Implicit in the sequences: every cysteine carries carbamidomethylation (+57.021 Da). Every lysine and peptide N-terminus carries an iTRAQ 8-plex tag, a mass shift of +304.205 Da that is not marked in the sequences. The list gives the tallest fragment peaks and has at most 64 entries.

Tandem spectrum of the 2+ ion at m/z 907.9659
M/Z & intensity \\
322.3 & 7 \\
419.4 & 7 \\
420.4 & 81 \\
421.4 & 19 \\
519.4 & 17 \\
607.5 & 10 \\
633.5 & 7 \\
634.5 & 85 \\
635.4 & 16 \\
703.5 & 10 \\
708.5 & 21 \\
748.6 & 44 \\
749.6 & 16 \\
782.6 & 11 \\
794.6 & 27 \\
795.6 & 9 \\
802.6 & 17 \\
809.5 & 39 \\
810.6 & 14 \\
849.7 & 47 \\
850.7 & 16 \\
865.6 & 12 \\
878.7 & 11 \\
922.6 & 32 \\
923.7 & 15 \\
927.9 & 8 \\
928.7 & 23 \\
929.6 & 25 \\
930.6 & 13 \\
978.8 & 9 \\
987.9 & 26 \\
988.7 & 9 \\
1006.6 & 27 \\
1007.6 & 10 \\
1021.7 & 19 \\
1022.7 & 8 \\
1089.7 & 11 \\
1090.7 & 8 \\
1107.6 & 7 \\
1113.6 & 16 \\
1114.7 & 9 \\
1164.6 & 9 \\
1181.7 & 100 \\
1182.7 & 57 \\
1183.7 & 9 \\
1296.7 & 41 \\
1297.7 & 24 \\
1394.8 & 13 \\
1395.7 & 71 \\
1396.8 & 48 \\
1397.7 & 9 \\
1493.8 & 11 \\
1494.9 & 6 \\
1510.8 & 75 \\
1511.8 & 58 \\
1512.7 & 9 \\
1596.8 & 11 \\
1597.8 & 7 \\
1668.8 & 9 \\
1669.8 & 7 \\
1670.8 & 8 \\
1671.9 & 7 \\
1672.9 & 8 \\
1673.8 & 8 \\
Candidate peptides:
  DVDCVLTTGEVFR	very high
Modifications: only the fixed ones; Formula: C71[13C]7H127N20[15N]O26S; Precursor mass error: -0.8 ppm; Share of listed intensity explained: 61%; Backbone bonds with an ion: 10 of 12; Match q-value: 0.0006; Protein: Cytosolic iron-sulfur assembly component 3 (Ciao3, Q5BK18); Location: 267-279; Precursor neutral mass: 1813.917 Da; Stretches of unproven order: G9-E10, F12-R13
Fragment annotation: y2 (322.3); b1 (420.4); y3 (421.4); b2 (519.4); y5 (607.5); b3 (634.5); b3 13C (635.4); y6 (708.5); b4 (794.6); b4 13C (795.6); y7 (809.5); y7 13C (810.6); a5 (865.6); y8 (922.6); y8 13C (923.7); b6 (1006.6); b6 13C (1007.6); y9 (1021.7); y9 13C (1022.7); b7-H2O (1089.7); b7-H2O 13C (1090.7); b7 (1107.6); y10-NH3 (1164.6); y10 (1181.7); y10 13C (1182.7); y11 (1296.7); y11 13C (1297.7); b10 (1394.8); y12 (1395.7); y12 13C (1396.8); b11 (1493.8); b11 13C (1494.9)

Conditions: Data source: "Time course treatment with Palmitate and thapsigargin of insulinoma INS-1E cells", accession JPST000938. Biological source: Rattus rattus. Conditions of this sample: material: INS-1E insulinoma cells; strain: INS-1E. Enzyme used for proteolysis: trypsin. Recorded with CID fragmentation (instrument: LTQ Orbitrap Velos). Fragment tolerance: 0.5 m/z.